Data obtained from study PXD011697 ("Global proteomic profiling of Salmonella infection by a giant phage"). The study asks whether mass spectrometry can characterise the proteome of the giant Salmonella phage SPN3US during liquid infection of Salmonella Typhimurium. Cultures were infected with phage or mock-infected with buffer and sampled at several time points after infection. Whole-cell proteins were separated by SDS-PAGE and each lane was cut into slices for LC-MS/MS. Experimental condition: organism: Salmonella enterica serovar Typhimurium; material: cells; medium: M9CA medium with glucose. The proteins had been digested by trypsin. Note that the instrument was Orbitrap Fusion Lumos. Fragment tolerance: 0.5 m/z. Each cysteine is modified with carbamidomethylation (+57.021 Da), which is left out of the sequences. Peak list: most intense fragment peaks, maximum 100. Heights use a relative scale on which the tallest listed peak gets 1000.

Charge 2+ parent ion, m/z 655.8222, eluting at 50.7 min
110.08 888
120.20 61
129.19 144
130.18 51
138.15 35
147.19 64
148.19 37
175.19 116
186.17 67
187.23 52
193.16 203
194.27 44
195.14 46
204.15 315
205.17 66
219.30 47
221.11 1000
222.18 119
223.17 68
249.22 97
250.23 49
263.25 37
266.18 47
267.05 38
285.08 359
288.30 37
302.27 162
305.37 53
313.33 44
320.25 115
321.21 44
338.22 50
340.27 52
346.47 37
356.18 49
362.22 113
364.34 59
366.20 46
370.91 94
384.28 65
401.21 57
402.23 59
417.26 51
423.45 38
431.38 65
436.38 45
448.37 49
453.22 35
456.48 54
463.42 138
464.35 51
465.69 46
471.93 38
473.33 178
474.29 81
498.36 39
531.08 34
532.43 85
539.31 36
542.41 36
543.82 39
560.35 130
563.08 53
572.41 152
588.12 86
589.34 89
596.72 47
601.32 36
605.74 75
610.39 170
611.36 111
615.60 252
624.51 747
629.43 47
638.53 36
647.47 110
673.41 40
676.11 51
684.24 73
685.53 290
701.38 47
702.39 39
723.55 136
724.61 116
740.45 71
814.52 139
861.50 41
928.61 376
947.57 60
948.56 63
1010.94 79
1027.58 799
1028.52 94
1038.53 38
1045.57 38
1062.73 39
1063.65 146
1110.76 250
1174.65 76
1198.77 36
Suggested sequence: TFDSHLFTGTGK, probability 99%
Mods: none
Chemical formula: C59H87N15O19
Calculated monoisotopic mass: 1309.6303 Da
Mass error: -0.3 ppm
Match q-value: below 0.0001
Neutral mass: 1309.630 Da
Annotation:
m/z 221.11: a2
m/z 110.08: immonium H
m/z 204.15: y2
m/z 610.39: y6
m/z 129.19: y1-H2O
m/z 463.42: y5
m/z 723.55: y7
m/z 560.35: a5
m/z 362.22: y4
m/z 249.22: b2
m/z 588.12: b5
m/z 186.17: y2-H2O
m/z 147.19: y1
m/z 120.20: immonium F
m/z 947.57: y9
m/z 364.34: b3
m/z 305.37: y3
m/z 464.35: y5 13C
m/z 701.38: b6
m/z 1062.73: y10
m/z 1045.57: y10-NH3
m/z 288.30: y3-NH3